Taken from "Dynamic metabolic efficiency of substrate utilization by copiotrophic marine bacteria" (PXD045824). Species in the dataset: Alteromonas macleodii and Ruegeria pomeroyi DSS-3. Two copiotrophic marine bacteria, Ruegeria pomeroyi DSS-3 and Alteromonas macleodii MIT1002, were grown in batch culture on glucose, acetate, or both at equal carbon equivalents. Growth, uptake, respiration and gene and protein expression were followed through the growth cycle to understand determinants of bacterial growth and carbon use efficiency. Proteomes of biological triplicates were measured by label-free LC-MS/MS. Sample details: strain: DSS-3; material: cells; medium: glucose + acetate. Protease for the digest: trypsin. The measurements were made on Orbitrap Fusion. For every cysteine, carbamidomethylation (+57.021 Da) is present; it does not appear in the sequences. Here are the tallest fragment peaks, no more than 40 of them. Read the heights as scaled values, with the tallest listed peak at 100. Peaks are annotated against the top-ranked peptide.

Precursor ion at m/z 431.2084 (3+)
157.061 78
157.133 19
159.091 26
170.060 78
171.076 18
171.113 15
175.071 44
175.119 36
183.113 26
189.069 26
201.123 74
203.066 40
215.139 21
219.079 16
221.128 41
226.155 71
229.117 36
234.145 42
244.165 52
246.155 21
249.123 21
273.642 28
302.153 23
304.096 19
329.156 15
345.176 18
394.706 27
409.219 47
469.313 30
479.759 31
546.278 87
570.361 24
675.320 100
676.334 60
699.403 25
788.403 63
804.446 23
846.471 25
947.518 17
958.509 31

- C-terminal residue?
  Arginine, i.e. R.

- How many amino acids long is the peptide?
  11 residues in total.

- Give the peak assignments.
    175.071 a2+
  175.119 y1+
  203.066 b2+
  246.155 y2+
  273.642 y4++
  302.153 internal MGL
  304.096 internal DMG
  329.156 y5-H2O++
  394.706 y6++
  409.219 y3+
  479.759 y8++
  546.278 y4+
  675.320 y5+
  788.403 y6+
  958.509 y8+

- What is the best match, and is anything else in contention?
  SDMGLIEHYAR
ID confidence: secure, 99%